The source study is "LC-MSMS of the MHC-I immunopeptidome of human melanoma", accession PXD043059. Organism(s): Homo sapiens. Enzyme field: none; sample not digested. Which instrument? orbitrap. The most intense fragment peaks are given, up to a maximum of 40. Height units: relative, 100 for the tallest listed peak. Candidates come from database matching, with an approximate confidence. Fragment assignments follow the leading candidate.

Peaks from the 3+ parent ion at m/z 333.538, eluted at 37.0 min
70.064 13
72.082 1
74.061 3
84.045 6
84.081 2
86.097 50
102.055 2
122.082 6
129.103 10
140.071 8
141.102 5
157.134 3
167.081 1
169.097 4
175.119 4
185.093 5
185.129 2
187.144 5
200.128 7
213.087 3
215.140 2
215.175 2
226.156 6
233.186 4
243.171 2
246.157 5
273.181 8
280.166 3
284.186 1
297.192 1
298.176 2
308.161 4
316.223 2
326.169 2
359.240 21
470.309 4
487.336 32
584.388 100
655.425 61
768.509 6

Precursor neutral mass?
The expression (m/z − 1.00728) × 3 evaluates to 997.592 Da.

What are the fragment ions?
* 175.119 = y1
* 246.157 = y2
* 359.240 = y3
* 487.336 = y4
* 584.388 = y5
* 655.425 = y6
* 768.509 = y7
* 470.309 = y4-NH3
* 284.186 = y5-NH3 2+
* 213.087 = b2-H2O
* 326.169 = b3-H2O
* 102.055 = a1
* 141.102 = internal AP-CO
* 157.134 = internal IA-CO
* 169.097 = internal AP
* 185.129 = internal IA
* 187.144 = internal TI-CO
* 215.140 = internal TI
* 226.156 = internal PK
* 297.192 = internal APK
* 70.064 = immonium P
* 74.061 = immonium T
* 84.045 = immonium E-H2O
* 84.081 = immonium K-NH3
* 86.097 = immonium L/I

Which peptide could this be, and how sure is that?
ETIAPKIAR
ID confidence: 99%
Alternatives: none

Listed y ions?
y1, y2, y3, y4, y5, y6 and y7.

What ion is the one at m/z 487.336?
Peak at m/z 487.336, assigned y4: the last 4 residues (KIAR), charge 1+.

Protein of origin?
E1A-binding protein p400 (EP400, Q96L91), residues 2093 to 2101.